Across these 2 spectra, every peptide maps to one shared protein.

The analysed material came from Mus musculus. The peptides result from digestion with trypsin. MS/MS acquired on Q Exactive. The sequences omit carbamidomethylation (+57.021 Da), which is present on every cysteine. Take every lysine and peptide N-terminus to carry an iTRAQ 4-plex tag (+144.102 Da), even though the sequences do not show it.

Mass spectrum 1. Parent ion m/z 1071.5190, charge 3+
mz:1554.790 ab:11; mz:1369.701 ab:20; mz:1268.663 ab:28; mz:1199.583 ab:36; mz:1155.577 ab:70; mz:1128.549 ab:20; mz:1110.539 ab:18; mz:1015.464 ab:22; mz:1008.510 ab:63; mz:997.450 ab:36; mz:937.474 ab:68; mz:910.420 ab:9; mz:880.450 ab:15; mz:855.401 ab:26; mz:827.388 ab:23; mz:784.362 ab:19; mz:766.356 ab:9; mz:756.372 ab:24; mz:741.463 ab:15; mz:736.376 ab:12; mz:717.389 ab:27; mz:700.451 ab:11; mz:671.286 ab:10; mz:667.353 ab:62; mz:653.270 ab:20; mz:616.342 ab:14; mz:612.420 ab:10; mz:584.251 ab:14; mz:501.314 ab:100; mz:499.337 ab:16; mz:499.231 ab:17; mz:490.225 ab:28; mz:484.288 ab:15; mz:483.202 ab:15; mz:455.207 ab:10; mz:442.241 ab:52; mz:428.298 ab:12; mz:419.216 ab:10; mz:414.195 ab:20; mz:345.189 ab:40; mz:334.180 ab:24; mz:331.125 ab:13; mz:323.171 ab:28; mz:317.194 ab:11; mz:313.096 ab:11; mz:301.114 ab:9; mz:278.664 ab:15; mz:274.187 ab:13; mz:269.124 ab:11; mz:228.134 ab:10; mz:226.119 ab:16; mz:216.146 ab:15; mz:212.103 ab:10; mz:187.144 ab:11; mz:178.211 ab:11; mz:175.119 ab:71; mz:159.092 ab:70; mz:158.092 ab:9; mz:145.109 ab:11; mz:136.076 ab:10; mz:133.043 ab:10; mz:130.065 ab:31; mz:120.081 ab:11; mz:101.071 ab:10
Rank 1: AEPPQCTSLAWSADGQTLFAGYTDNLVR
Assignment confidence: 0.99
What each peak is:
y4 501.314
y1 175.119
y10 1155.577
W immonium 159.092
y8 937.474
y9 1008.510
b5 667.353
b3 442.241
b2 345.189
b8-H2O 997.450
b10 1199.583
int. PPQ 323.171
y11 1268.663
y6 717.389
b6 827.388
b8 1015.464
b9 1128.549
y12 1369.701
b9-H2O 1110.539
int. PQ 226.119
int. PPQC 483.202
y7 880.450
b1 216.146
y4-NH3 484.288
int. PPQCT 584.251
y5 616.342
y2 274.187
int. TDN 331.125
cleaved tag 145.109
a2 317.194
F immonium 120.081
y14 1554.790
int. NL 228.134
int. PPQCTS 671.286
Q immonium 101.071
Y immonium 136.076
C(cam) immonium 133.043
y1-NH3 158.092
b7-H2O 910.420
int. DGQ 301.114

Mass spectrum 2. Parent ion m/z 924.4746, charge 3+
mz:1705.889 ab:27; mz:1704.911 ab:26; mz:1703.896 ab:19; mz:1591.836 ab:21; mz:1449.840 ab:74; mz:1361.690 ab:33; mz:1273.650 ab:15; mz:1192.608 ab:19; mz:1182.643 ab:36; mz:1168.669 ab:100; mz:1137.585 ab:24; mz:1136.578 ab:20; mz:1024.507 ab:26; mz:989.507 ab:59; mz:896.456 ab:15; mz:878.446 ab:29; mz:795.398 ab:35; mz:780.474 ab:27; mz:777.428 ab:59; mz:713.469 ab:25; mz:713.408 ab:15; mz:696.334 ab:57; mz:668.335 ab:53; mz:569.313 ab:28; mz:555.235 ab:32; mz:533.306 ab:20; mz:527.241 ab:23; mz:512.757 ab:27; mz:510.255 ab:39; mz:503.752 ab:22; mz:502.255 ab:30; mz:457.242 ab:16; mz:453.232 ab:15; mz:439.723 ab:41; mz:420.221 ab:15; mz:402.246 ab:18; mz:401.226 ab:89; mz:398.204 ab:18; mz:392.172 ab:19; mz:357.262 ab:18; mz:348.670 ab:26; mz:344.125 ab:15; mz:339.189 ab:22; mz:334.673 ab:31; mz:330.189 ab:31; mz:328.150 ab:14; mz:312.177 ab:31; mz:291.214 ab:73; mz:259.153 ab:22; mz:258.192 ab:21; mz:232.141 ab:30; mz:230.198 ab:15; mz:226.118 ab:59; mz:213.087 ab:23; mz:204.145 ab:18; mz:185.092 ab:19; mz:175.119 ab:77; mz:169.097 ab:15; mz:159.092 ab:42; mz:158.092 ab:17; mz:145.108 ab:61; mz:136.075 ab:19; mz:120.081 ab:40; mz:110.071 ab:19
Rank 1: GHNGWVTQIATTPQFPDMILSASR
Assignment confidence: 0.99
What each peak is:
y1 175.119
cleaved tag 145.108
y9 989.507
y7 777.428
b5 696.334
a5 668.335
W immonium 159.092
b7-H2O^2 439.723
F immonium 120.081
b4 510.255
b6 795.398
y12 1361.690
b7-H2O 878.446
b8^2 512.757
b5^2 348.670
b8 1024.507
b9 1137.585
b8-H2O^2 503.752
b2 339.189
y5 533.306
y10 1136.578
H immonium 110.071
b6^2 398.204
y1-NH3 158.092
b3 453.232
y4 420.221
b7 896.456
int. PDM 344.125

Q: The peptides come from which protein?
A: Small ribosomal subunit protein RACK1 (Rack1, P68040).

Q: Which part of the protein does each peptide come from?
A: GHNGWVTQIATTPQFPDMILSASR (13-36), AEPPQCTSLAWSADGQTLFAGYTDNLVR (281-308).

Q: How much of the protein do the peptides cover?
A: The coverage comes to 52 of 317 residues, or 16%.